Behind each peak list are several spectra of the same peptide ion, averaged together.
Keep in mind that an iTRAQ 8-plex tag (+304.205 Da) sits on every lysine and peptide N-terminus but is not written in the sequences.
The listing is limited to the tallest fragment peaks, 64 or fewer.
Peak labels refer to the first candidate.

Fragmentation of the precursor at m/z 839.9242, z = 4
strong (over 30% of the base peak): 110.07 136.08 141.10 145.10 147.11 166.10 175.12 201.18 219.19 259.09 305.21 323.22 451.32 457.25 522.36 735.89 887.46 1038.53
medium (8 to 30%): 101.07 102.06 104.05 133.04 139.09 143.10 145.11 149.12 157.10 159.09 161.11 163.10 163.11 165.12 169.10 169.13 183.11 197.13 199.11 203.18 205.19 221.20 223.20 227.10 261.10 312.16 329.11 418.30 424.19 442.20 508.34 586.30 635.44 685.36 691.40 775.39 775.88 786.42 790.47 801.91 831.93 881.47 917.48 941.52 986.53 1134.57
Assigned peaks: y1 (451.32); y2 (522.36); y3 (635.44); b12^2 (735.89); Q immonium (101.07); E immonium (102.06); M immonium (104.05); H immonium (110.07); Y immonium (136.08); W immonium (159.09); cleaved tag (305.21)
Leading candidate: N(+0.98)ATHLVWATGGGMVPEEEMN(+0.98)QYLAK [60%] / none of these [40%]

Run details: Material from Escherichia coli was analysed. Fragmentation type: HCD.